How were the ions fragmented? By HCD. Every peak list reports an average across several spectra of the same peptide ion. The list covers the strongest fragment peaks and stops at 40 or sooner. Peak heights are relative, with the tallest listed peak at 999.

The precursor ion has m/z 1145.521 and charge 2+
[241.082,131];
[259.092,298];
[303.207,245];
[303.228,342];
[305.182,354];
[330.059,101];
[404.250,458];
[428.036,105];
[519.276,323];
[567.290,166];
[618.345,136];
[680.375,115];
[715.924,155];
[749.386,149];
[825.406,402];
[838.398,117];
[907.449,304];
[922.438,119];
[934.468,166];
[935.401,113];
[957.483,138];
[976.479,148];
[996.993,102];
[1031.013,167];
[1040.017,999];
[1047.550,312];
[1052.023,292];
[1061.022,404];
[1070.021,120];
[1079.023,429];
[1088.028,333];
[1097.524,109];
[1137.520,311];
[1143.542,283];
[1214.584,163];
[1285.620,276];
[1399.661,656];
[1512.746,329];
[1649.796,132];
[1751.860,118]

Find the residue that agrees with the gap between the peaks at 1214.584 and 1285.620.
A difference of 71.036 is observed; it matches alanine (A), residue mass 71.037.

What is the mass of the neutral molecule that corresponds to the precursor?
Evaluating 2 × (m/z − 1.00728) gives 2289.027 Da.

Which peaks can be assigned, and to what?
305.182: y3
404.250: y4
519.276: y5
618.345: y6
749.386: y7
957.483: y9
1143.542: y11
1214.584: y12
1285.620: y13
1399.661: y14
1512.746: y15
1649.796: y16
825.406: y16(2+)
1031.013: y20-H3PO4(2+)
907.449: b8-H3PO4

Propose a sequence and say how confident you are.
MS[Phospho]QLTHINAAGEAHMVDVSAK
Probability correct: 0.90
Next best: MSQLT[Phospho]HINAAGEAHMVDVSAK - 0.05

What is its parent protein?
Cyclic pyranopterin monophosphate synthase (moaC, P0A738), residues 1 to 21.